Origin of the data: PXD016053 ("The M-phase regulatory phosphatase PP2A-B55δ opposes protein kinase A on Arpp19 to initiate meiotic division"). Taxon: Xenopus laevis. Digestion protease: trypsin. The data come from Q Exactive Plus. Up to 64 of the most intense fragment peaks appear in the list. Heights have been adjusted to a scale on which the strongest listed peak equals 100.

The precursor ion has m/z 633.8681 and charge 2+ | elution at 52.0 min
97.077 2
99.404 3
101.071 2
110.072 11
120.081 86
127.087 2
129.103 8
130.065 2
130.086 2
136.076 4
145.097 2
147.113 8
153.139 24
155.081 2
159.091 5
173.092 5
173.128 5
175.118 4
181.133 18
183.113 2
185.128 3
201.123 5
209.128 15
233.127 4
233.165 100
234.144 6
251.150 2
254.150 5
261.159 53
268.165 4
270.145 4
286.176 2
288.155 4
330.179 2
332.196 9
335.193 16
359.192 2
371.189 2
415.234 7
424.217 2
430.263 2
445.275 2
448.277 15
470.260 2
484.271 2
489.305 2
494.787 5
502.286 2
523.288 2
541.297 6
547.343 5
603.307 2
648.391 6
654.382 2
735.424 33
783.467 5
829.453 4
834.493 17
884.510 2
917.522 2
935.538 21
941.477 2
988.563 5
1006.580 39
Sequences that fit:
  FLATVSTVLTSK: 99%
Modifications: none
Formula: C58H99N13O18
Monoisotopic mass: 1265.7231 Da
Explained intensity: 77%
Bonds covered: 10 of 11
Neutral mass: 1265.722 Da
Order not shown by the fragments: F1-L2
Marked peaks: 233.165 [a2] | 120.081 [imm F] | 261.159 [b2] | 1006.580 [y10] | 735.424 [y7] | 935.538 [y9] | 834.493 [y8] | 335.193 [y3] | 448.277 [y4] | 332.196 [b3] | 147.113 [y1] | 129.103 [y1-H2O] | 415.234 [b4-H2O] | 648.391 [y6] | 234.144 [y2] | 201.123 [TV internal] | 173.128 [TV-CO internal] | 173.092 [AT internal] | 547.343 [y5] | 494.787 [y10-H2O++] | 988.563 [y10-H2O] | 268.165 [LAT-H2O internal] | 288.155 [TVS internal] | 270.145 [TVS-H2O internal] | 185.128 [LA internal] | 130.086 [y1-NH3] | 183.113 [TV-H2O internal] | 430.263 [y4-H2O] | 917.522 [y9-H2O] | 359.192 [ATVS internal] | 286.176 [LAT internal] | 145.097 [AT-CO internal] | 155.081 [AT-H2O internal]